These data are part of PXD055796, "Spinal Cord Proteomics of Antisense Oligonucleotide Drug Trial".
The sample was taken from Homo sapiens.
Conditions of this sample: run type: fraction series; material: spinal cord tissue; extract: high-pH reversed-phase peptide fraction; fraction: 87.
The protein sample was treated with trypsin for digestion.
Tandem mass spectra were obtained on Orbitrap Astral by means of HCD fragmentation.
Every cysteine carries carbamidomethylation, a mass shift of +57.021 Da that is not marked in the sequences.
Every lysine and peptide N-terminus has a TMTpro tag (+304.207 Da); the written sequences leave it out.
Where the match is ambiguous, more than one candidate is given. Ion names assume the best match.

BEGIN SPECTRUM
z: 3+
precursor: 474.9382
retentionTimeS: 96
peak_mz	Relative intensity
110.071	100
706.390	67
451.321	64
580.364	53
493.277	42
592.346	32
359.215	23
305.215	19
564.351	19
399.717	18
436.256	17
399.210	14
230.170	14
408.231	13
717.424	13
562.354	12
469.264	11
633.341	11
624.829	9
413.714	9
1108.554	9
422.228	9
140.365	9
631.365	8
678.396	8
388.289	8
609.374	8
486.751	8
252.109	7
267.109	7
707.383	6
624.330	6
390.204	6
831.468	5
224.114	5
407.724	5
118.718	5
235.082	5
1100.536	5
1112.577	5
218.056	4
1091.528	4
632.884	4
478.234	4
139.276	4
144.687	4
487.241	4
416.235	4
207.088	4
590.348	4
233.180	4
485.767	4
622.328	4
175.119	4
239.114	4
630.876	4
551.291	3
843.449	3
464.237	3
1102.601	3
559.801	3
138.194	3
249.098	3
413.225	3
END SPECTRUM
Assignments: 451.32 y1 +K | 580.36 y2 +E | 717.42 y3 +H | 359.22 y3²⁺ | 831.47 y4 +N | 416.24 y4²⁺ | 436.26 b1 +M | 493.28 b2 +G | 592.35 b3 +V | 706.39 b4 +N | 843.45 b5 +H | 422.23 b5²⁺ | 486.75 b6²⁺ +E | 562.35 y2-H2O | 407.72 y4-NH3²⁺ | 485.77 y6-NH3²⁺ | 413.23 b5-H2O²⁺ | 413.71 b5-NH3²⁺ | 478.23 b6-NH3²⁺ | 564.35 a3 | 678.40 a4 | 469.26 parent-NH3³⁺ | 224.11 int. NH-CO | 239.11 int. HE-CO | 249.10 int. HE-H2O | 252.11 int. NH | 267.11 int. HE | 110.07 imm(H) | 305.22 tag ion
Top hit: MGVNHEK (confidence 99%)
Mods: only the fixed ones; Formula: C49[13C]14H105N13[15N]4O17S; Matched intensity: 71%; Protein's organism: Homo sapiens; Neutral mass: 1421.793 Da; Peptide ends: one end was not made by the enzyme; Stretches of unproven order: none